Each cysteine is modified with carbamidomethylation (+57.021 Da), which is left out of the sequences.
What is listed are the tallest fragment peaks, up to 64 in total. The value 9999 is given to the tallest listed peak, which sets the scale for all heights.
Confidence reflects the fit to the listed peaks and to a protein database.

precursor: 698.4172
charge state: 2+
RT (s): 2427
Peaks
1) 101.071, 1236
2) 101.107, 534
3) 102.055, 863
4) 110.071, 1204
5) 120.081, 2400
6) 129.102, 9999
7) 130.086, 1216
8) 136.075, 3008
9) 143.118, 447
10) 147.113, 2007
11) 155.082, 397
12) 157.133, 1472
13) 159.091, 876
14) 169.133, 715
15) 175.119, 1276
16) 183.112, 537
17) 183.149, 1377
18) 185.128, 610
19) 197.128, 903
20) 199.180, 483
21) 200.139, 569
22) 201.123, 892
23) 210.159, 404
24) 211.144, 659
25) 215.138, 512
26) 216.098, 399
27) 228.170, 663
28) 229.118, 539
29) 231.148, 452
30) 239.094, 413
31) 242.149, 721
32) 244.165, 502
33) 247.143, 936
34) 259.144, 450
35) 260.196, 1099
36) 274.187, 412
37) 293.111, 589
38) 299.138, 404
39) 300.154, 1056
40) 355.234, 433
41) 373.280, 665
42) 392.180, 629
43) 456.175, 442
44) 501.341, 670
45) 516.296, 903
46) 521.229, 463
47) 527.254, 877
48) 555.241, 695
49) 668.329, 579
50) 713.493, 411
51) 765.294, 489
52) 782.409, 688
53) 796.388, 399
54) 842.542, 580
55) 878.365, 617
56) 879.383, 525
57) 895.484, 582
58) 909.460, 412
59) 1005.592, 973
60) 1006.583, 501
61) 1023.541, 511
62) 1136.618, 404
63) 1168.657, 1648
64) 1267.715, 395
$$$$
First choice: KVYYEVIQLIK, probability 0.99
Molecular formula: C68H110N14O17
Matched intensity: 53%
Bonds covered: 10 of 10
Protein's organism: Homo sapiens
Stretches of unproven order: none
Ion assignments: imm Q = 101.071 | a1+ = 101.107 | imm E = 102.055 | y1-H2O+ = 129.102 | y1-NH3+ = 130.086 | imm Y = 136.075 | y1+ = 147.113 | b2-H2O+ = 210.159 | b2-NH3+ = 211.144 | b2+ = 228.170 | y2+ = 260.196 | internal-IQL = 355.234 | y3+ = 373.280 | internal-YEV = 392.180 | internal-YYE = 456.175 | y4+ = 501.341 | internal-VYYE = 555.241 | y6+ = 713.493 | b6+ = 782.409 | y7+ = 842.542 | b7+ = 895.484 | y8+ = 1005.592 | b8+ = 1023.541 | b9+ = 1136.618 | y9+ = 1168.657 | y10+ = 1267.715

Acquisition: Sample species: Homo sapiens. Cells lysed in 8 M urea with iodoacetamide, sequential Lys-C/trypsin in-solution digestion, C18 Sep-Pak cleanup, 24 reversed-phase peptide fractions, LC-MS/MS on Q Exactive, Mascot search against Swiss-Prot. Conditions of this sample: run type: fraction series; strain: MHCC97H; material: cells; health: hepatocellular carcinoma; method: Q Exactive, data-dependent LC-MS/MS. These are HCD spectra.